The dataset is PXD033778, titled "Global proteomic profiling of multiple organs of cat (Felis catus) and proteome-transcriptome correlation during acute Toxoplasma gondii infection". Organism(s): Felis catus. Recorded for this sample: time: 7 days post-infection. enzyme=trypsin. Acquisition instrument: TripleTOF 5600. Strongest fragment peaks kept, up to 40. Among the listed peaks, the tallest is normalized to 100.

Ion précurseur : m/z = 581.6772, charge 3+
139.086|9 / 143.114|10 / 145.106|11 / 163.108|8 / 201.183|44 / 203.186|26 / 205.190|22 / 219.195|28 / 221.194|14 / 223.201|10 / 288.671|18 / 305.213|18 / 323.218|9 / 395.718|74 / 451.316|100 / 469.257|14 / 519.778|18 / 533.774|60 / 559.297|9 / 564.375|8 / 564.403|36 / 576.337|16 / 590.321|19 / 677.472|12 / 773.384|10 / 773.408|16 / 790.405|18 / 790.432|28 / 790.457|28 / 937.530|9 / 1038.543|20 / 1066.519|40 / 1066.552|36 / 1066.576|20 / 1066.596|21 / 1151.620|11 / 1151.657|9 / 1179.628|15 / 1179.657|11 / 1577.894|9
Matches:
1) [iTRAQ8plex]-RDVDFELIK[iTRAQ8plex], 0.99
Modified residues: an iTRAQ 8-plex tag on the N-terminus and an iTRAQ 8-plex tag on K9; Molecular formula: C65[13C]14H131N19[15N]2O22; Calculated mass: 1742.0188 Da; Matched intensity: 53%; Cleavages seen: 6 of 8; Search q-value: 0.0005; Neutral mass: 1742.010 Da
Peak labels: 451.316 -> y1, 395.718 -> b4²⁺, 533.774 -> b6²⁺, 1066.552 -> b6, 564.403 -> y2, 790.432 -> b4, 1038.543 -> a6, 590.321 -> b7²⁺, 288.671 -> b2²⁺, 305.213 -> cleaved tag, 773.408 -> b4-NH3, 576.337 -> b2, 1179.628 -> b7, 469.257 -> b5²⁺